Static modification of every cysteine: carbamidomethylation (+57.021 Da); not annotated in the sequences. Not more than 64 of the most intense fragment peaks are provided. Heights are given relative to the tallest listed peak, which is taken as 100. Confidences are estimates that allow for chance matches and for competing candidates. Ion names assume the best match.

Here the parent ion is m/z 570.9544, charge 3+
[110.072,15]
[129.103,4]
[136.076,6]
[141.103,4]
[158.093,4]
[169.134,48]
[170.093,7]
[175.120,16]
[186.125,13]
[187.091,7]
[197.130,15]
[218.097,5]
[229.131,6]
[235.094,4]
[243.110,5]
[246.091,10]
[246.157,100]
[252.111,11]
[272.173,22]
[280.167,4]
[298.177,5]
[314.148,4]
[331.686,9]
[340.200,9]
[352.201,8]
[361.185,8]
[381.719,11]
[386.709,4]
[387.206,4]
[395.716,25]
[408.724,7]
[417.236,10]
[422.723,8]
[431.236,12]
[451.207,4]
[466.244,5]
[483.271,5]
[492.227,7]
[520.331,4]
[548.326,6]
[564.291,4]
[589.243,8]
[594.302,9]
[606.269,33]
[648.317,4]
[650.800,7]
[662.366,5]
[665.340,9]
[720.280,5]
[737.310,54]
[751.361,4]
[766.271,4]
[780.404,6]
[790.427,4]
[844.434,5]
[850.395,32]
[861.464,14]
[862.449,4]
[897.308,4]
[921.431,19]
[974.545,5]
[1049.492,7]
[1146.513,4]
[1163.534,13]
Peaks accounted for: [(175.120, "y1 +R"), (246.157, "y2 +A"), (361.185, "y3 +D"), (492.227, "y4 +M"), (606.269, "y5 +N"), (737.310, "y6 +M"), (850.395, "y7 +L"), (921.431, "y8 +A"), (1049.492, "y9 +Q"), (1163.534, "y10 +N"), (650.800, "y11++ +H"), (197.130, "b2 +PV"), (298.177, "b3 +T"), (548.326, "b5 +LH"), (662.366, "b6 +N"), (331.686, "b6++"), (790.427, "b7 +Q"), (395.716, "b7++"), (861.464, "b8 +A"), (431.236, "b8++"), (974.545, "b9 +L"), (158.093, "y1-NH3"), (229.131, "y2-NH3"), (589.243, "y5-NH3"), (720.280, "y6-NH3"), (1146.513, "y10-NH3"), (280.167, "b3-H2O"), (386.709, "b7-H2O++"), (387.206, "b7-NH3++"), (844.434, "b8-NH3"), (422.723, "b8-NH3++"), (169.134, "a2"), (218.097, "internal-MN-CO"), (243.110, "internal-NQ"), (246.091, "internal-MN"), (252.111, "internal-HN"), (314.148, "internal-NQA"), (352.201, "internal-TLH"), (451.207, "internal-HNQA"), (466.244, "internal-TLHN"), (110.072, "immonium H")]
ID: PVTLHNQALMNMDAR - 99%
Modified residues: none | Chemical formula: C71H119N23O22S2 | Calculated mass: 1709.8341 Da | Error: +4.2 ppm | Bond coverage: 13 of 14 | Neutral mass: 1709.841 Da

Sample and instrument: The analysed material came from Homo sapiens. Peptide fragmentation: HCD.